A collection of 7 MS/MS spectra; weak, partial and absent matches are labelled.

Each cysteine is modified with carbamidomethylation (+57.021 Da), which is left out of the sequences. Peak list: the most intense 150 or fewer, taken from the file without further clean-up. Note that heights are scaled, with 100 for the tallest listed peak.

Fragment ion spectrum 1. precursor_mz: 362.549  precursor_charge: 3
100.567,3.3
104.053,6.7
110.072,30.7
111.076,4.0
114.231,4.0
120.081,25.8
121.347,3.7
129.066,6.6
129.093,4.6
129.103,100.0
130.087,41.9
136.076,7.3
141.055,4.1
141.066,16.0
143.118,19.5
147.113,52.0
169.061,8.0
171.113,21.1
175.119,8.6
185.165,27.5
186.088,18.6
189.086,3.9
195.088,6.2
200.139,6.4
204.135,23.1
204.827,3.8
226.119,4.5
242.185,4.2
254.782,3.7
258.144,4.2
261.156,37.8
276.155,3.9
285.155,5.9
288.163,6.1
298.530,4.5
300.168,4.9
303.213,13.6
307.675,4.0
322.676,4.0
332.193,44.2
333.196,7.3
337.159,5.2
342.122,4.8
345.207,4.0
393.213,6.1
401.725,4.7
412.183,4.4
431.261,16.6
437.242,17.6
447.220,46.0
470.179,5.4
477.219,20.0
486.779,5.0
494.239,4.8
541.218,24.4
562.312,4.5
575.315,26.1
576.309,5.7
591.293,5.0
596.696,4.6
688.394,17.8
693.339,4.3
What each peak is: 129.103 = y1-H2O, 147.113 = y1, 447.220 = y4, 130.087 = y1-NH3, 185.165 = a2, 575.315 = y5, 688.394 = y6, 437.242 = y8 2+, 288.163 = y5 2+, 393.213 = y7-NH3 2+, 285.155 = int(VAN), 486.779 = y9 2+, 300.168 = int(KGN), 401.725 = y7 2+, 258.144 = y2-H2O, 276.155 = y2
Assignment: IVANLKGNEK, probability 0.99
Theoretical neutral mass: 1084.6241 Da
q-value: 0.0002

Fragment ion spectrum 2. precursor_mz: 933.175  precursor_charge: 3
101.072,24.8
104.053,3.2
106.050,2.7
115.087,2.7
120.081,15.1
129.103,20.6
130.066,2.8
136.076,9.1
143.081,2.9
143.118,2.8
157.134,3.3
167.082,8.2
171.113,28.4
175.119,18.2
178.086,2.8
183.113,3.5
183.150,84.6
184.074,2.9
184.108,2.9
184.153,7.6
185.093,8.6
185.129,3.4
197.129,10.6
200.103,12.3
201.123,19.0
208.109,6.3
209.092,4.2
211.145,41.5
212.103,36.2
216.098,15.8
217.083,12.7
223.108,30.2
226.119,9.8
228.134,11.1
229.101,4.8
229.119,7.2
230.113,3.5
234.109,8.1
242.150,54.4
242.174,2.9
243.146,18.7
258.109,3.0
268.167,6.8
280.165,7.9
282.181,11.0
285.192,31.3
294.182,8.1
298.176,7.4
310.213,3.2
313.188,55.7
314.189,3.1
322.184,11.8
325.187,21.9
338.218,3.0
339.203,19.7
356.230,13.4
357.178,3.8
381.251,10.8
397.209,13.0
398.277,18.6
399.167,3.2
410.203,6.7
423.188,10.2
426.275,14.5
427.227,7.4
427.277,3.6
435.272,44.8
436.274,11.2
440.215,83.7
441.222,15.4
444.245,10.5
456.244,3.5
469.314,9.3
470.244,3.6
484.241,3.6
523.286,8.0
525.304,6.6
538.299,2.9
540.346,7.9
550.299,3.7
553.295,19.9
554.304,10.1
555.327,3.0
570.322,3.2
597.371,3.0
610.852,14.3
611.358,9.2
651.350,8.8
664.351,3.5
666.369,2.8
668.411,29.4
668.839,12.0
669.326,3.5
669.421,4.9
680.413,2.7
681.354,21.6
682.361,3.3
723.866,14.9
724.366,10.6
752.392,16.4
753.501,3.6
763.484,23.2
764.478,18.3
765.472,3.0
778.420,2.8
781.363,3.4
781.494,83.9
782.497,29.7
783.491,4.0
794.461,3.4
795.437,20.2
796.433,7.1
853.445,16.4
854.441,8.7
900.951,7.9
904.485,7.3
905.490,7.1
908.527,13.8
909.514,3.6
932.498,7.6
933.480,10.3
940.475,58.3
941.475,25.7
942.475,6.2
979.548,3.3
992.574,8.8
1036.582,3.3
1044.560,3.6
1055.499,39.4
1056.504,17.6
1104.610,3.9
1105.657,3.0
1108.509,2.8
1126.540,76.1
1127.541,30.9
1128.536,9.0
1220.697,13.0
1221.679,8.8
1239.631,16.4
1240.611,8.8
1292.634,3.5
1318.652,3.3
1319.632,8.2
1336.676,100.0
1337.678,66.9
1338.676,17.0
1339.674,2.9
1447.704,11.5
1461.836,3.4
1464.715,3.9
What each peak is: 1336.676 = y12, 183.150 = int(IP-CO), 781.494 = b8, 440.215 = int(PNLD), 1126.540 = y10, 1337.678 = y12 13C, 940.475 = y8, 313.188 = b4, 242.150 = b3, 435.272 = y3, 211.145 = int(IP), 1055.499 = y9, 212.103 = int(PN), 285.192 = a4, 1127.541 = y10 13C, 782.497 = b8 13C, 668.411 = b7, 171.113 = b2, 941.475 = y8 13C, 101.072 = imm. Q, 763.484 = b8-H2O, 325.187 = int(IPN), 681.354 = int(PNLDIQ), 553.295 = int(PNLDI), 339.203 = int(IQP), 201.123 = int(LD-CO), 243.146 = int(NK), 398.277 = a5, 764.478 = b8-NH3, 175.119 = y1, 1056.504 = y9 13C, 1338.676 = y12 13C2, 1239.631 = y11, 752.392 = y6, 853.445 = y7, 441.222 = int(PNLD) 13C, 120.081 = imm. F, 723.866 = y13-H2O 2+, 426.275 = b5, 610.852 = b12 2+, 356.230 = int(INK), 397.209 = int(PIAD), 1220.697 = b12, 217.083 = int(TD), 200.103 = int(GAA), 668.839 = y12 2+, 322.184 = y2, 1447.704 = y13-NH3, 436.274 = y3 13C, 228.134 = int(IN), 282.181 = int(PIA), 724.366 = y13-H2O 2+ 13C, 226.119 = int(QP), 469.314 = int(INKI), 611.358 = b12 2+ 13C, 1128.536 = y10 13C2, 651.350 = y5, 992.574 = b10, 854.441 = y7 13C, 1319.632 = y12-NH3, 523.286 = b6-NH3, 184.153 = int(IP-CO) 13C, 427.227 = y7 2+, 229.119 = int(LD), 942.475 = y8 13C2, 1464.715 = y13, 357.178 = int(DIQ), 550.299 = y4, 753.501 = a8, 484.241 = int(PIADS), 427.277 = b5 13C, 456.244 = int(NLDI), 185.129 = int(AI), 1461.836 = b14, 157.134 = int(AI-CO), 682.361 = int(PNLDIQ) 13C, 1318.652 = y12-H2O, 314.189 = b4 13C, 1105.657 = b11, 184.108 = int(PN-CO), 1339.674 = y12 13C3, 143.081 = int(AA), 1108.509 = y10-H2O, 143.118 = a2, 115.087 = int(AA-CO)
Assignment: LGAAINKIPNLDIQPIADSTTTDLFR, probability 0.99
Theoretical neutral mass: 2796.5022 Da
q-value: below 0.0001

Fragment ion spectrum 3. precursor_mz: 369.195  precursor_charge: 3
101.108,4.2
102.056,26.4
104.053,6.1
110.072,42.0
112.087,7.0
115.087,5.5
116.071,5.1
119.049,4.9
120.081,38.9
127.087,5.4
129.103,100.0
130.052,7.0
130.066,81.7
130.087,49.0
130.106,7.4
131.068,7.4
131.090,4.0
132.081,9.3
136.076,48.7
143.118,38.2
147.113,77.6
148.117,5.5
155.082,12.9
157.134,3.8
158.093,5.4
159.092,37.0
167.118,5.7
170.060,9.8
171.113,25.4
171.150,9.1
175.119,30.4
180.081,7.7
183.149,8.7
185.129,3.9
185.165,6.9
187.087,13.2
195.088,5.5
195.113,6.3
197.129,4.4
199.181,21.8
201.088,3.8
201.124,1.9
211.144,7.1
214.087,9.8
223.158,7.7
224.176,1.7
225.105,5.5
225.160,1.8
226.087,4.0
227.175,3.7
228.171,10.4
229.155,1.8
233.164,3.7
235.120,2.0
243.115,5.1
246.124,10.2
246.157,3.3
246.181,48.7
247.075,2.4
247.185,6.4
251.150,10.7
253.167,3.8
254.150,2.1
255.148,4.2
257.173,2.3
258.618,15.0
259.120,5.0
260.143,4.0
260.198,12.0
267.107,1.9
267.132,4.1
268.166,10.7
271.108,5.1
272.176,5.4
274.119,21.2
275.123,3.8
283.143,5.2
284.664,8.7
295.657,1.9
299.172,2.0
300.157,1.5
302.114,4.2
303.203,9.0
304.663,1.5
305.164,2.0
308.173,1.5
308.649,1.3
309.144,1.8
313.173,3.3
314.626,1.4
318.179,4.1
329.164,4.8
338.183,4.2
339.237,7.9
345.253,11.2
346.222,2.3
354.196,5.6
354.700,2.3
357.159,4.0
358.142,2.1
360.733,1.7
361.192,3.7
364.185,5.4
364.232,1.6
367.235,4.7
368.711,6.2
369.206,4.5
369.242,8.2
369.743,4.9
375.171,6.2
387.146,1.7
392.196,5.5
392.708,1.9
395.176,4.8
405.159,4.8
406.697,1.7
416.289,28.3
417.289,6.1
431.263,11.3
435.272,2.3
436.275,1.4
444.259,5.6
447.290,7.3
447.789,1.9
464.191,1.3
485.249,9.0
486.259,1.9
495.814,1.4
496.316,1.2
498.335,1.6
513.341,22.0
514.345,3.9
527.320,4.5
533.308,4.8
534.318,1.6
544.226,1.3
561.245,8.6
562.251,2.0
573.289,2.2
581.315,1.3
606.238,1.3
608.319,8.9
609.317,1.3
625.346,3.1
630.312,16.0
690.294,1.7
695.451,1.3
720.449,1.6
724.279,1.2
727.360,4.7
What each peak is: 129.103 = y1-H2O, 147.113 = y1, 130.087 = y1-NH3, 246.181 = y2, 159.092 = imm. W, 416.289 = y4, 102.056 = imm. E, 345.253 = y3, 228.171 = y2-H2O, 561.245 = b4, 247.185 = y2 13C, 375.171 = b3, 417.289 = y4 13C, 104.053 = imm. M, 148.117 = y1 13C, 243.115 = b2-NH3, 527.320 = y5-H2O, 101.108 = a1, 131.090 = y1-NH3 13C, 357.159 = b3-H2O, 260.143 = b2, 358.142 = b3-NH3, 562.251 = b4 13C, 229.155 = y2-NH3, 690.294 = b5, 300.157 = int(EAV), 544.226 = b4-NH3
Assignment: KMDWEAVVK, probability 0.99
Theoretical neutral mass: 1104.5638 Da
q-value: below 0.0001

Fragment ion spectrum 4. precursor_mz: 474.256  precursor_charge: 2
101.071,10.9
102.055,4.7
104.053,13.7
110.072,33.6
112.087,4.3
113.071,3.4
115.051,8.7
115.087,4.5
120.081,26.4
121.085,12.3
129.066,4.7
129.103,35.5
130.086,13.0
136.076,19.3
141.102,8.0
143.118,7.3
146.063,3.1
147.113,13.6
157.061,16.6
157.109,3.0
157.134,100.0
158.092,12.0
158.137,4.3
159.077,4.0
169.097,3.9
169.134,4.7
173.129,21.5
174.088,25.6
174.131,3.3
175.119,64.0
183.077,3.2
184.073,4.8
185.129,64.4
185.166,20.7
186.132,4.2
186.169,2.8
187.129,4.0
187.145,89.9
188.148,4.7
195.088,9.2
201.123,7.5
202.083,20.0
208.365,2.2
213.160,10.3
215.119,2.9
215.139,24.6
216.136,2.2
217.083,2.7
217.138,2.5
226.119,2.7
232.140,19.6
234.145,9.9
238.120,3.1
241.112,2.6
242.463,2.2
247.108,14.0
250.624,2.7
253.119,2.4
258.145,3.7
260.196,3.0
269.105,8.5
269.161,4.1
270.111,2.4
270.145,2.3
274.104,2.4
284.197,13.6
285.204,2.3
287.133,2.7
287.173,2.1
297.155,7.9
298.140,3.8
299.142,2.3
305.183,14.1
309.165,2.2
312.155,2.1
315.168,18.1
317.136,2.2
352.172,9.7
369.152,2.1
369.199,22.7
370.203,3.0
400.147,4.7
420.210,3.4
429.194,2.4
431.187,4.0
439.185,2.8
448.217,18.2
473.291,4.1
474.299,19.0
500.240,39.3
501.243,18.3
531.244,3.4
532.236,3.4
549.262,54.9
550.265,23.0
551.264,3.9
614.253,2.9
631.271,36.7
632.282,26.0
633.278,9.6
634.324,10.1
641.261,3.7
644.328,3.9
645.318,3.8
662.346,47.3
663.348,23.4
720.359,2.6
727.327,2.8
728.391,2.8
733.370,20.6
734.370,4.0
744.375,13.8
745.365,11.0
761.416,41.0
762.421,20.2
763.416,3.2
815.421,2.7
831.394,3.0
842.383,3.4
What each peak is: 187.145 = a2, 129.103 = y1-H2O, 215.139 = b2, 733.370 = y7, 305.183 = y3, 147.113 = y1, 130.086 = y1-NH3, 234.145 = y2, 102.055 = imm. E, 188.148 = a2 13C, 734.370 = y7 13C, 644.328 = y6-H2O, 645.318 = y6-NH3, 531.244 = y5-H2O, 420.210 = y4, 274.104 = int(DAS), 216.136 = y2-H2O, 287.173 = y3-H2O
Assignment: TLALEDASK, probability 0.99
Theoretical neutral mass: 946.4971 Da
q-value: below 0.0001

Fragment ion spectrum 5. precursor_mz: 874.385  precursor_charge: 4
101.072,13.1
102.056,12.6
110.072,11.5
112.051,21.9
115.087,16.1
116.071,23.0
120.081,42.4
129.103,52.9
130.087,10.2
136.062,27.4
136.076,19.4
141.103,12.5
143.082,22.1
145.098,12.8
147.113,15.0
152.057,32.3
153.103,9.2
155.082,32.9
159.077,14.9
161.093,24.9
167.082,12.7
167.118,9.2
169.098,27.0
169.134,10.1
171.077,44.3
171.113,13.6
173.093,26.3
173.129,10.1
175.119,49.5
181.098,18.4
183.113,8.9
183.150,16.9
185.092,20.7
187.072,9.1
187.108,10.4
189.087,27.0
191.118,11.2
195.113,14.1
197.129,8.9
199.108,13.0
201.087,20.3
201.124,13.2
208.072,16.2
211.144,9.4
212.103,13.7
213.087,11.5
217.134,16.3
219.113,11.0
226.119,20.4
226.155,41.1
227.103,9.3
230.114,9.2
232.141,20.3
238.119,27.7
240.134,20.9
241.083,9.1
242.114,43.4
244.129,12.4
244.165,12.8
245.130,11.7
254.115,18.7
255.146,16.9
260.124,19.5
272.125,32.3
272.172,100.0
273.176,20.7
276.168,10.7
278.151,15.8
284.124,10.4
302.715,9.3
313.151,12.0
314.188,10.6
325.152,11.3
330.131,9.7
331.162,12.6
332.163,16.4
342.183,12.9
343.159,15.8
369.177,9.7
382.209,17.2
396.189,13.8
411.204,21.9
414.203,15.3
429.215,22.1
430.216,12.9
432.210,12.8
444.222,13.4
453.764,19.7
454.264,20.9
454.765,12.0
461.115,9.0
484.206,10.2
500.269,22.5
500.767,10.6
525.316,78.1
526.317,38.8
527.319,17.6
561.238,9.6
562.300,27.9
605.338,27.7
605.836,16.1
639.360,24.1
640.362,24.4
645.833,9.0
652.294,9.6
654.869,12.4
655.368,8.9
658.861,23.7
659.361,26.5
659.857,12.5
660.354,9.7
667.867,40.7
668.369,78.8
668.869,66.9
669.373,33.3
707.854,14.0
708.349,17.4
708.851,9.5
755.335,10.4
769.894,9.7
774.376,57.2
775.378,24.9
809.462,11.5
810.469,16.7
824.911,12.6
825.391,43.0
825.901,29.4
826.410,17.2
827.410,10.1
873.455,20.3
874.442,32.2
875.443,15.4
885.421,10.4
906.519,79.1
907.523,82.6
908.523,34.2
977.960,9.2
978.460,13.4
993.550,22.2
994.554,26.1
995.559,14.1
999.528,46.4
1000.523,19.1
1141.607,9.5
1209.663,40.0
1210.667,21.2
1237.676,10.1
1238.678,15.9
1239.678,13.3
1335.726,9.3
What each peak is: 774.376 = y7, 175.119 = y1, 999.528 = y9, 171.077 = b2-H2O, 1209.663 = y11, 272.125 = b3-H2O, 562.300 = y5, 605.338 = y11 2+, 189.087 = b2, 775.378 = y7 13C, 161.093 = a2, 500.269 = y9 2+, 1210.667 = y11 13C, 1000.523 = y9 13C, 605.836 = y11 2+ 13C, 343.159 = b4-H2O, 414.203 = b5-H2O, 978.460 = y18 2+ 13C, 101.072 = imm. Q, 432.210 = b5, 102.056 = imm. E, 654.869 = y12 2+, 276.168 = y2, 500.767 = y9 2+ 13C, 769.894 = y14 2+, 977.960 = y18 2+, 655.368 = y12 2+ 13C
Assignment: STTAAEET(ph)PAALSDDGEDDDDVPLPKPDAQSTR, probability 0.75; STTAAEETPAALS(ph)DDGEDDDDVPLPKPDAQSTR, probability 0.10
Localization is not certain.

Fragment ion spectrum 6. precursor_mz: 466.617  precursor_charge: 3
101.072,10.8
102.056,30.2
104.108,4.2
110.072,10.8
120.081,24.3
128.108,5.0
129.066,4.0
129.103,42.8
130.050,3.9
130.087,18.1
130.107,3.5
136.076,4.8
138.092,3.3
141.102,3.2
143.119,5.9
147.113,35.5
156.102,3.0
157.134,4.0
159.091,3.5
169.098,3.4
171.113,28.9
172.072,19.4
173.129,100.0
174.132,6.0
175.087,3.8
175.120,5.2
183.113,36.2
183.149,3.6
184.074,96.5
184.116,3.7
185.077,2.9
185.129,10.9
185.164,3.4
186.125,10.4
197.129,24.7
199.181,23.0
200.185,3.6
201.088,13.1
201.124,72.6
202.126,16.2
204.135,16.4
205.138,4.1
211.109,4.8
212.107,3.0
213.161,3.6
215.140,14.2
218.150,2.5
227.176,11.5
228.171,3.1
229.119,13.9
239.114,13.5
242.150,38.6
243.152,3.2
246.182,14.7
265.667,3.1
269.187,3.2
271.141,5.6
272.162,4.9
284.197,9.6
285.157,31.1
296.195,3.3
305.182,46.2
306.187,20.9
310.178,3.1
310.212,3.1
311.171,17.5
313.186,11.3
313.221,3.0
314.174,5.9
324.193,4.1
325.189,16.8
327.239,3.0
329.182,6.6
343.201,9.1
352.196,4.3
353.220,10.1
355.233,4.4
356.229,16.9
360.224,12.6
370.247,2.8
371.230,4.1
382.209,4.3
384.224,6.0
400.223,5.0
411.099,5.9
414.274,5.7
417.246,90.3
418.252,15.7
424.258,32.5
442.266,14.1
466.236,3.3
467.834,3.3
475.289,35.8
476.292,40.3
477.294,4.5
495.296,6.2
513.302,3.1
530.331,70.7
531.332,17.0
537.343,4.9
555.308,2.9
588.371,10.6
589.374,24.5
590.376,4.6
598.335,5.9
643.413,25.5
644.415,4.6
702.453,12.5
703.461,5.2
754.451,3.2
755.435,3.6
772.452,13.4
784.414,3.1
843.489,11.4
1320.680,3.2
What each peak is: 173.129 = a2, 417.246 = y4, 201.124 = b2, 530.331 = y5, 129.103 = y1-H2O, 242.150 = int(IGA), 183.113 = b2-H2O, 147.113 = y1, 424.258 = b5-H2O, 285.157 = int(IGN), 102.056 = imm. E, 643.413 = y6, 130.087 = y1-NH3, 531.332 = y5 13C, 202.126 = b2 13C, 418.252 = y4 13C, 246.182 = y2, 442.266 = b5, 772.452 = y7, 360.224 = y3, 843.489 = y8, 313.186 = int(GALA), 353.220 = b4-H2O, 284.197 = int(IIG), 343.201 = y3-NH3, 384.224 = int(IGNV), 174.132 = a2 13C, 314.174 = int(LAE), 414.274 = a5, 271.141 = int(GNV), 400.223 = y4-NH3, 537.343 = b6-H2O, 644.415 = y6 13C, 355.233 = int(IGAL), 371.230 = b4, 184.116 = b2-H2O 13C, 755.435 = b8, 130.107 = y1-H2O 13C, 296.195 = b3-H2O, 243.152 = int(IGA) 13C, 754.451 = y7-H2O, 513.302 = y5-NH3, 228.171 = y2-H2O, 265.667 = y5 2+
Assignment: TVIGALAEIIGNVK, probability 0.99
Theoretical neutral mass: 1396.8290 Da
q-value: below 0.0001

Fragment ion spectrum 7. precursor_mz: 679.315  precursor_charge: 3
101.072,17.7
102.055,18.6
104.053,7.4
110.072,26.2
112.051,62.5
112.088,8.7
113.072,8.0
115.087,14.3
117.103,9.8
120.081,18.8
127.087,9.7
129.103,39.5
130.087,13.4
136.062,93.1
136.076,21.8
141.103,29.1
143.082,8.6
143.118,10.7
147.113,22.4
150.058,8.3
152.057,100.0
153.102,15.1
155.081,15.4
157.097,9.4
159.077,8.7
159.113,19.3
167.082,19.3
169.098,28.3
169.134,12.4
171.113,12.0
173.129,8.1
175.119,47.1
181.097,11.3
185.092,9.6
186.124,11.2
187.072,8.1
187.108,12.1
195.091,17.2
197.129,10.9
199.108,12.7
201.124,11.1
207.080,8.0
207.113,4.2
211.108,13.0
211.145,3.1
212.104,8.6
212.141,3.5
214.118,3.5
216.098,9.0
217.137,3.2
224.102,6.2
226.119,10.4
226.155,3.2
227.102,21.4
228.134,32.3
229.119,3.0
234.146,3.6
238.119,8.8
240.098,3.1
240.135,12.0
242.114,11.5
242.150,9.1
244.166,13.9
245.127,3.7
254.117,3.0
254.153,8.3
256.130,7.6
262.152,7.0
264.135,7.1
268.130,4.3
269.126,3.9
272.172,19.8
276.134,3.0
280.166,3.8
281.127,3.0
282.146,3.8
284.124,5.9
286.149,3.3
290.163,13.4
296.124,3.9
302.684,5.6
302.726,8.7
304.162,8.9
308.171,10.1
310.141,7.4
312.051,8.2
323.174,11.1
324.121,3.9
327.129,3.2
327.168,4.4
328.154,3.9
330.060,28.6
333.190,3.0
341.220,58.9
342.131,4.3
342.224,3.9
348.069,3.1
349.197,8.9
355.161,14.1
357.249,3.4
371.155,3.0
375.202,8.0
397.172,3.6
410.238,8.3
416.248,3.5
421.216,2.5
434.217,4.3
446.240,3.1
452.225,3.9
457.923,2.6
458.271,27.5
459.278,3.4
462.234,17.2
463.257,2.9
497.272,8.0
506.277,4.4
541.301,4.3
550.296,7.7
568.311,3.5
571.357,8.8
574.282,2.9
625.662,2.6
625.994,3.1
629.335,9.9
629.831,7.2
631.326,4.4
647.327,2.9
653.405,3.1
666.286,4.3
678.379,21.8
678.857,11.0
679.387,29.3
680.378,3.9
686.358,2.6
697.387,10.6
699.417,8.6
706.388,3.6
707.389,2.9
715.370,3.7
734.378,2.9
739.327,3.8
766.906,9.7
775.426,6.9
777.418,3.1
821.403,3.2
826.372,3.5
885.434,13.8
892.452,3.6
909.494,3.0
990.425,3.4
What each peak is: 341.220 = y3, 129.103 = y1-H2O, 228.134 = b2, 147.113 = y1, 120.081 = imm. F, 102.055 = imm. E, 101.072 = imm. Q, 244.166 = y2, 130.087 = y1-NH3, 211.108 = b2-NH3, 171.113 = y3 2+, 410.238 = y4-H3PO4, 375.202 = b3, 497.272 = y5-H3PO4, 666.286 = y6, 342.224 = y3 13C, 568.311 = y6-H3PO4, 990.425 = y10-H2O, 226.155 = y2-H2O, 446.240 = b4
Assignment: VQFAPETSPAADGVASS(ph)PPK, probability 0.70; VQFAPETSPAADGVAS(ph)SPPK, probability 0.15
Localization is not certain.

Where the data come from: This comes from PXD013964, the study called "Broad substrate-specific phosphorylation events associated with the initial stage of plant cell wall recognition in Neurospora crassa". The sample was prepared from Neurospora crassa. Digestion was done with trypsin. Spectra were acquired on Q Exactive.